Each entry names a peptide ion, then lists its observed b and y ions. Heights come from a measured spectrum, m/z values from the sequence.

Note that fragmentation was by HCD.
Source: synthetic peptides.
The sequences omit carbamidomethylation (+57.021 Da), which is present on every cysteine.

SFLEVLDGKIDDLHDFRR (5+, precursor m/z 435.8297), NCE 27
175.119 17 y1 | 235.108 51 b2 | 239.648 74 y3++ | 281.824 10 y6+++ | 297.161 3 y4++ | 348.192 16 b3 |
365.691 15 y5++ | 422.233 65 y6++ | 438.902 9 y10+++ | 457.909 63 y11+++ | 477.234 18 b4 | 478.288 12 y3 |
479.746 31 y7++ | 496.251 94 y12+++ | 528.275 13 b14+++ | 533.946 70 y13+++ | 537.260 50 y8++ | 566.969 39 y14+++ |
576.303 8 b5 | 593.315 4 y4 | 593.802 100 y9++ | 609.983 20 y15+++ | 657.849 12 y10++ | 666.838 1 b12++ |
686.360 64 y11++ | 743.873 84 y12++ | 791.909 5 b14++ | 800.416 39 y13++ | 843.458 2 y6 | 849.950 2 y14++ |
958.485 2 y7

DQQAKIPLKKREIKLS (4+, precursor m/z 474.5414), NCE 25
106.050 8 y1 | 219.134 3 y2 | 244.093 22 b2 | 286.145 5 b5++ | 342.687 3 b6++ | 372.151 10 b3 |
391.214 2 b7++ | 404.599 48 y10+++ | 437.279 6 y7++ | 442.294 7 y11+++ | 443.188 20 b4 | 484.992 5 y12+++ |
501.327 13 y8++ | 508.671 33 y13+++ | 551.358 53 y14+++ | 557.869 11 y9++ | 559.677 5 b14+++ | 571.283 15 b5 |
594.044 2 y15+++ | 597.372 17 b15+++ | 606.395 100 y10++ | 662.937 6 y11++ | 684.367 10 b6 | 726.985 1 y12++

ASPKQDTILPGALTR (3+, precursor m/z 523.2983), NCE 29
159.076 3 b2 | 175.119 2 y1 | 307.685 55 y6++ | 364.227 5 y7++ | 364.682 3 b7++ | 389.251 2 y3 |
460.288 4 y4 | 517.309 19 y5 | 614.362 100 y6 | 627.310 1 b6 | 705.409 1 y13++ | 727.446 8 y7 |
728.357 13 b7 | 841.441 20 b8 | 954.525 5 b9